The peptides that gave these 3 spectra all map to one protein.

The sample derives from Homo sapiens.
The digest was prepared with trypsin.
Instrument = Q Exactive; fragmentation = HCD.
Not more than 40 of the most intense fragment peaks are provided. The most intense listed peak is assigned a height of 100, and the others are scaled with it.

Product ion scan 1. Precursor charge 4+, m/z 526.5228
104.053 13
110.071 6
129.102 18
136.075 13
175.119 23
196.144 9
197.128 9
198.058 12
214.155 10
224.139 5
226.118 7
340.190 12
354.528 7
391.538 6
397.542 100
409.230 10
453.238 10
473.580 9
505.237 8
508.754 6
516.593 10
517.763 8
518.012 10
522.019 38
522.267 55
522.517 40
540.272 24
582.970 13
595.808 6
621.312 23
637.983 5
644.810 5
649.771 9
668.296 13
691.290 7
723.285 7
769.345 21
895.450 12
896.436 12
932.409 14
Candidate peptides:
- QLDKAELDERPEGGRPHR (0.99)
Peak labels:
104.053 13 ?
110.071 6 immonium H
129.102 18 ?
136.075 13 ?
175.119 23 y1
196.144 9 ?
197.128 9 ?
198.058 12 ?
214.155 10 a2
224.139 5 b2-H2O
226.118 7 ?
340.190 12 y6++
354.528 7 y9+++
391.538 6 ?
397.542 100 y10+++
409.230 10 y3
453.238 10 y8++
473.580 9 y12+++
505.237 8 ?
508.754 6 ?
516.593 10 y13+++
517.763 8 ?
518.012 10 ?
522.019 38 precursor-H2O++++
522.267 55 precursor-NH3++++
522.517 40 precursor-NH3++++ isotope
540.272 24 y14+++
582.970 13 y15+++
595.808 6 y10++
621.312 23 y16+++
637.983 5 ?
644.810 5 y11-NH3++
649.771 9 ?
668.296 13 ?
691.290 7 ?
723.285 7 ?
769.345 21 ?
895.450 12 b8-H2O
896.436 12 ?
932.409 14 ?

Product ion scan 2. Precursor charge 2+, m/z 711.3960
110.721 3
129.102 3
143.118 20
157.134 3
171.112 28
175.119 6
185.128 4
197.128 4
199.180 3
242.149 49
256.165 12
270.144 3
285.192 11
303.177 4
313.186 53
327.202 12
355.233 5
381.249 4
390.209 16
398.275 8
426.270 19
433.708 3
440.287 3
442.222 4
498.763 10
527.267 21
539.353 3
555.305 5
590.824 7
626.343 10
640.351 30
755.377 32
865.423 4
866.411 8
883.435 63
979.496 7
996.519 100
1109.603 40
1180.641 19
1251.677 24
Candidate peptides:
- AVAAIIQDIHSQR (0.99)
Peak labels:
110.721 3 ?
129.102 3 ?
143.118 20 a2
157.134 3 int AI-CO
171.112 28 b2
175.119 6 y1
185.128 4 int AI
197.128 4 ?
199.180 3 ?
242.149 49 b3
256.165 12 int AAI
270.144 3 ?
285.192 11 a4
303.177 4 y2
313.186 53 b4
327.202 12 ?
355.233 5 int IIQ
381.249 4 ?
390.209 16 y3
398.275 8 a5
426.270 19 b5
433.708 3 y7-NH3++
440.287 3 ?
442.222 4 y7++
498.763 10 y8++
527.267 21 y4
539.353 3 b6
555.305 5 y9++
590.824 7 y10++
626.343 10 y11++
640.351 30 y5
755.377 32 y6
865.423 4 y7-H2O
866.411 8 y7-NH3
883.435 63 y7
979.496 7 y8-NH3
996.519 100 y8
1109.603 40 y9
1180.641 19 y10
1251.677 24 y11

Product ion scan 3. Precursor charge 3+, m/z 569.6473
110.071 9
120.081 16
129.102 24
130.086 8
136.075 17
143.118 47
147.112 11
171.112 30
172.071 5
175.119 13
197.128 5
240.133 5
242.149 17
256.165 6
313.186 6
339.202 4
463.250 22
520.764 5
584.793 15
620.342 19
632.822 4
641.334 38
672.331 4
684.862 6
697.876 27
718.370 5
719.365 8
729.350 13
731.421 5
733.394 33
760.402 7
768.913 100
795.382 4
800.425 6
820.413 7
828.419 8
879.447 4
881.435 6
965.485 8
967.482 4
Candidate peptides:
- AVAAIIQDIHSQRER (0.99)
Peak labels:
110.071 9 immonium H
120.081 16 ?
129.102 24 ?
130.086 8 ?
136.075 17 ?
143.118 47 a2
147.112 11 ?
171.112 30 b2
172.071 5 ?
175.119 13 y1
197.128 5 ?
240.133 5 ?
242.149 17 b3
256.165 6 int AAI
313.186 6 b4
339.202 4 ?
463.250 22 y7++
520.764 5 y8++
584.793 15 y9++
620.342 19 ?
632.822 4 y10-NH3++
641.334 38 y10++
672.331 4 ?
684.862 6 ?
697.876 27 y11++
718.370 5 ?
719.365 8 ?
729.350 13 ?
731.421 5 ?
733.394 33 y12++
760.402 7 y13-NH3++
768.913 100 y13++
795.382 4 y6-NH3
800.425 6 ?
820.413 7 ?
828.419 8 ?
879.447 4 ?
881.435 6 ?
965.485 8 ?
967.482 4 ?

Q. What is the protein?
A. RNA-binding protein 20 (RBM20, Q5T481).

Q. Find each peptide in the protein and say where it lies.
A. AVAAIIQDIHSQR (605-617), AVAAIIQDIHSQRER (605-619), QLDKAELDERPEGGRPHR (717-734).

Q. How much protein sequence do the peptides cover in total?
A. They cover 3% of the protein, 33 of its 1227 residues.